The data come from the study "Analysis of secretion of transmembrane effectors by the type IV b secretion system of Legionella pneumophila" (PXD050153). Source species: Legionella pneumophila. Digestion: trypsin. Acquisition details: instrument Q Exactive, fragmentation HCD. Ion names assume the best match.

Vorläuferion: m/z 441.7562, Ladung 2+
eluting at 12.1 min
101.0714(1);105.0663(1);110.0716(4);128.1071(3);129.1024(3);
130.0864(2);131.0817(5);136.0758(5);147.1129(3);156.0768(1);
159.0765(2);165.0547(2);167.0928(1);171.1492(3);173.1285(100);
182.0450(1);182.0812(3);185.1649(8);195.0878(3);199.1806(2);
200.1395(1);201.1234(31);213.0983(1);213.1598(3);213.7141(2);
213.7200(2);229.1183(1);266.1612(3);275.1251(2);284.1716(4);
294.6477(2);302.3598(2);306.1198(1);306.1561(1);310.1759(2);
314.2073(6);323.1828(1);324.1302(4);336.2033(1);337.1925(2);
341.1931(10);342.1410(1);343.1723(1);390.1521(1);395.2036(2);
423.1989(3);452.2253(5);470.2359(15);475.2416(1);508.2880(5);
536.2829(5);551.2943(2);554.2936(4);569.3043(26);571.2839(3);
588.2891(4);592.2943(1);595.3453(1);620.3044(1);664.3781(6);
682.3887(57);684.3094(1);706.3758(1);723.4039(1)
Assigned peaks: y1 +K at 147.11; y2 +H at 284.17; y3 +G at 341.19; y4 +E at 470.24; y5 +V at 569.30; y6 +L at 682.39; b2 +SI at 201.12; b3 +L at 314.21; y1-18 at 129.10; y1-17 at 130.09; y2-18 at 266.16; y3-18 at 323.18; y4-18 at 452.23; y5-18 at 551.29; y6-18 at 664.38; a2 at 173.13; int. GH-28 at 167.09; int. LV-28 at 185.16; int. GH at 195.09; int. LV at 213.16; int. VE at 229.12; int. EGH-18 at 306.12; int. EGH at 324.13; int. VEGH at 423.20; immonium H at 110.07
Leading candidate: SILVEGHK, 99%
Monoisotopic mass: 881.4971 Da | Precursor mass error: +0.9 ppm | Explained intensity: 78% | Measured neutral mass: 881.498 Da